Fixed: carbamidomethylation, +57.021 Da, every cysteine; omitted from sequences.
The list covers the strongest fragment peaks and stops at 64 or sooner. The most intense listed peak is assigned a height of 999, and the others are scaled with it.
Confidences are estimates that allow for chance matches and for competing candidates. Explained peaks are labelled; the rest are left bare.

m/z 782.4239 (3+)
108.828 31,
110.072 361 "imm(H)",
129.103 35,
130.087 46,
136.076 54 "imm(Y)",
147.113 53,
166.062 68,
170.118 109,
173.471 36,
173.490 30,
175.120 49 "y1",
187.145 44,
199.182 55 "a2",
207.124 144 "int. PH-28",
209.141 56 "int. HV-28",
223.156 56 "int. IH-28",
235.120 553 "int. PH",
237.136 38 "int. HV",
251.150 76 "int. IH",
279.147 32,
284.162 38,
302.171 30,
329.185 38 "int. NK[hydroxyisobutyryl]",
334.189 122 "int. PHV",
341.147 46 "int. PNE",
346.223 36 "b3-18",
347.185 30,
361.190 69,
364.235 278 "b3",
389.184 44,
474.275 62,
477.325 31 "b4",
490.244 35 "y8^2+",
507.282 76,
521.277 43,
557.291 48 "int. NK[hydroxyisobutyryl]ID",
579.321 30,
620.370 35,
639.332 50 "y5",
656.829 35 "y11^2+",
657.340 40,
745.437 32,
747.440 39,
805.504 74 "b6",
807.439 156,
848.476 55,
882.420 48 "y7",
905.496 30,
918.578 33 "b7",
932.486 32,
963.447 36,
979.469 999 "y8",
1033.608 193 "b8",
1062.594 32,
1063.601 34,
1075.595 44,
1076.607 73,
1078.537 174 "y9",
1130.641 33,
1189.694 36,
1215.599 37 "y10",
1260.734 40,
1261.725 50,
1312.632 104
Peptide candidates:
1. LIHLNK[hydroxyisobutyryl]IDPHVPNEMLYGR - probable
PTMs: hydroxyisobutyrylation on K6 | Monoisotopic mass: 2344.2362 Da | From protein: Glutathione S-transferase LANCL1 (Lancl1, O89112) | Location: 137-155 | Measured neutral mass: 2344.250 Da | Residues the ladder does not order: L1-H3, N5-K6, N13-E14, M15-G18

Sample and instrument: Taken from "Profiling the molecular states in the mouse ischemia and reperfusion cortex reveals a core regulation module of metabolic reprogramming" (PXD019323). Material from Mus musculus was analysed. Digestion was done with trypsin. Acquisition details: instrument Q Exactive Plus, fragmentation HCD.